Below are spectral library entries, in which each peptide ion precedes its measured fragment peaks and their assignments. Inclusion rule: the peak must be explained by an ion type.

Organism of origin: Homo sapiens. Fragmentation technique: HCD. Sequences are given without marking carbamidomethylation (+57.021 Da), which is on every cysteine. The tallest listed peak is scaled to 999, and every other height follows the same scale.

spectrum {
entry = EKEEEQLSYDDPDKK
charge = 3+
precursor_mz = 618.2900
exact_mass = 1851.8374
129.10 641 <y1-H2O>
130.09 50 <y1-NH3>
136.08 460 <Y immonium>
147.11 280 <y1>
201.12 49 <int. LS>
213.09 215 <int. DP>
223.11 208 <int. SY-CO>
240.13 332 <b2-H2O>
241.08 68 <int. EE-H2O>
244.15 236 <y4++>
251.10 55 <int. SY>
258.15 186 <b2>
259.09 74 <int. EE>
275.21 500 <y2>
279.10 40 <int. YD>
341.18 209 <int. PDK>
359.18 60 <y6++>
378.16 62 <b6-H2O++>
387.19 51 <b3>
390.24 53 <y3>
440.71 90 <y7++>
478.22 90 <b8-H2O++>
484.22 105 <y8++>
487.29 988 <y4>
498.22 47 <b4-H2O>
540.76 80 <y9++>
602.31 502 <y5>
612.29 269 <parent-H2O+++>
612.61 388 <parent-NH3+++>
627.27 177 <b5-H2O>
645.28 84 <b5>
717.34 551 <y6>
733.83 63 <y12++>
755.32 334 <b6-H2O>
773.34 229 <b6>
798.36 95 <y13++>
868.41 102 <b7-H2O>
880.41 516 <y7>
955.44 98 <b8-H2O>
967.44 999 <y8>
1080.53 105 <y9>
}
Probability correct: 0.99

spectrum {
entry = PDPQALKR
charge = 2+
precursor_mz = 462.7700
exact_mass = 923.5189
175.12 107 <y1>
185.09 220 <a2>
198.12 29 <int. PQ-CO>
213.09 257 <b2>
226.12 101 <int. PQ>
297.16 44 <int. PQA>
299.69 22 <y5-NH3++>
303.21 24 <y2>
308.20 14 <y5++>
348.21 22 <y6-NH3++>
356.73 999 <y6++>
410.24 21 <int. PQAL>
414.24 79 <y7++>
416.30 54 <y3>
470.31 11 <y4-NH3>
487.33 255 <y4>
509.24 12 <b5>
538.33 14 <int. PQALK>
598.37 30 <y5-NH3>
615.39 162 <y5>
695.42 42 <y6-NH3>
712.45 830 <y6>
827.47 106 <y7>
}
Probability correct: 0.90

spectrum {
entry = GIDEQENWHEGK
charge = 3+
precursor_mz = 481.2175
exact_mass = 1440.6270
102.06 177 <E immonium>
110.07 184 <H immonium>
129.10 486 <y1-H2O>
130.09 86 <y1-NH3>
143.12 999 <a2>
147.11 320 <y1>
171.11 216 <b2>
187.11 48 <y2-NH3>
204.13 154 <y2>
258.14 36 <a3>
315.17 55 <y3-H2O>
333.18 140 <y3>
470.24 186 <y4>
505.22 60 <y8-H2O++>
505.73 151 <y8-NH3++>
636.26 277 <y10++>
656.32 52 <y5>
770.36 52 <y6>
899.40 170 <y7>
}
Probability correct: 0.99

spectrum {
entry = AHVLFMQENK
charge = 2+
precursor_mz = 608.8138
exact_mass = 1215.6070
110.07 92 <H immonium>
120.08 147 <F immonium>
129.10 180 <y1-H2O>
130.09 36 <y1-NH3>
181.11 190 <a2>
209.10 999 <b2>
260.11 31 <int. MQ>
261.16 160 <y2>
308.17 620 <b3>
316.15 51 <y5-H2O++>
372.19 57 <y3-H2O>
421.26 69 <b4>
500.25 59 <y4-H2O>
501.23 59 <y4-NH3>
568.33 58 <b5>
649.30 150 <y5>
796.37 228 <y6>
909.45 340 <y7>
1008.52 394 <y8>
}
Probability correct: 0.99

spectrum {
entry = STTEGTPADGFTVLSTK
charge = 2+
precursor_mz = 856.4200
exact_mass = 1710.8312
189.09 19 <b2>
203.10 31 <int. TT>
213.09 12 <int. TE-H2O>
231.10 53 <int. TE>
248.16 17 <y2>
270.11 19 <int. TEG-H2O>
272.12 72 <b3-H2O>
288.12 44 <int. TEG>
335.19 66 <y3>
389.17 34 <int. TTEG>
401.17 33 <b4-H2O>
419.17 13 <b4>
448.28 76 <y4>
458.19 29 <b5-H2O>
559.23 77 <b6-H2O>
568.30 110 <y11++>
577.25 29 <b6>
618.82 14 <y12++>
638.33 33 <y13-H2O++>
648.39 31 <y6>
703.35 11 <y14-NH3++>
753.38 68 <y15-H2O++>
762.39 11 <y15++>
847.41 88 <parent-H2O++>
852.49 98 <y8>
967.52 72 <y9>
1038.55 57 <y10>
1117.59 40 <y11-H2O>
1135.60 999 <y11>
1236.65 81 <y12>
1275.66 59 <y13-H2O>
1293.67 193 <y13>
1404.72 14 <y14-H2O>
1422.71 45 <y14>
1523.78 14 <y15>
}
Probability correct: 0.99

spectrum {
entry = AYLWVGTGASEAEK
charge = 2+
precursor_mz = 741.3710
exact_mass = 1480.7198
129.10 70 <y1-H2O>
136.08 214 <Y immonium>
147.11 164 <y1>
159.09 275 <W immonium>
207.11 262 <a2>
235.11 742 <b2>
272.18 45 <int. LW-CO>
300.17 283 <int. LW>
347.19 32 <y3>
348.19 463 <b3>
399.24 36 <int. LWV>
506.28 54 <a4>
534.27 156 <b4>
559.27 38 <y11-NH3++>
563.27 50 <y5>
605.34 51 <a5>
633.34 42 <b5>
691.32 112 <y7>
792.37 116 <y8>
831.37 37 <y9-H2O>
849.40 999 <y9>
948.46 700 <y10>
1134.54 230 <y11>
1135.53 188 <b11>
1247.62 59 <y12>
}
Probability correct: 0.99